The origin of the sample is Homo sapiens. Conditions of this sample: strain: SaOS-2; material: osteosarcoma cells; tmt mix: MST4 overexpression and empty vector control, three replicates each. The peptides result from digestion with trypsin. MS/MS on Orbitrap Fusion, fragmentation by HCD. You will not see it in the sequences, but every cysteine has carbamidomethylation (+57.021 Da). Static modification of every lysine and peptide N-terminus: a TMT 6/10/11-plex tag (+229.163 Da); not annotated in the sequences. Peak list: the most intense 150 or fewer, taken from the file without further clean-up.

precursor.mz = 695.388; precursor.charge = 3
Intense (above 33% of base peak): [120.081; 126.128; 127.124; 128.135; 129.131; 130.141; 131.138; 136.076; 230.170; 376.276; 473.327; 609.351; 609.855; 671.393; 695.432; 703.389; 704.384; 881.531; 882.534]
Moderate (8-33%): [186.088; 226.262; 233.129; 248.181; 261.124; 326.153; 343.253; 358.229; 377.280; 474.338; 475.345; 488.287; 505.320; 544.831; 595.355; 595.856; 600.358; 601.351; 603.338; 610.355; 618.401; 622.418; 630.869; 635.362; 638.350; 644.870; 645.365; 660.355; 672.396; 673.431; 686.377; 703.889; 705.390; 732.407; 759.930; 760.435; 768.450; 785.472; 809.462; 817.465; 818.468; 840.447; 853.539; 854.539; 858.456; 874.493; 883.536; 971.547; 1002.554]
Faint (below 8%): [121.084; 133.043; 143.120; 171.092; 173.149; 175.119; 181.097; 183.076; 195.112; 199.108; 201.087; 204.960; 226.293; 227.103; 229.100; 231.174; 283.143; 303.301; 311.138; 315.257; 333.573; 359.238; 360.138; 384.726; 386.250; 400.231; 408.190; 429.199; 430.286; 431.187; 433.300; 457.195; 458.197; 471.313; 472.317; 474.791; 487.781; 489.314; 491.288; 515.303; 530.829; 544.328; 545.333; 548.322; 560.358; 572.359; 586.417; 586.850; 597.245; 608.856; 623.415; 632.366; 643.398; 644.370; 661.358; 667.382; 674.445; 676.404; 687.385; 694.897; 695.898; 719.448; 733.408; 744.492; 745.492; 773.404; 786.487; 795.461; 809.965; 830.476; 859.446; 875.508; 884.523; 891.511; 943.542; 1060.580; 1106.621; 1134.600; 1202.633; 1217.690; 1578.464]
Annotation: 376.28: y1, 126.13: reporter ion, 128.14: reporter ion, 127.12: reporter ion, 130.14: reporter ion, 230.17: whole tag, 129.13: reporter ion, 131.14: reporter ion, 882.53: y5, 120.08: Imm-F, 704.38: b4, 136.08: Imm-Y, 732.41: y11-H2O++, 817.47: b5, 622.42: y3, 883.54: y5 isotope, 603.34: b3, 686.38: b4-H2O, 874.49: b6, 768.45: y4-NH3, 343.25: b1, 705.39: b4 isotope, 785.47: y4, 377.28: y1 isotope, 1002.55: b7, 818.47: b5 isotope, 1202.63: b9, 231.17: whole tag isotope, 687.39: b4-H2O isotope, 315.26: a1, 408.19: internal PYF, 384.73: y4-NH3++, 121.08: Imm-F isotope
Assignment: LMETLGQAEPYFVK, 99%
Theoretical neutral mass: 2083.1429 Da; Intensity explained: 45%; Backbone bonds with an ion: 10 of 13; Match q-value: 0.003; Protein's organism: Homo sapiens; Residues the ladder does not order: M2-E3, A8-E9, F12-V13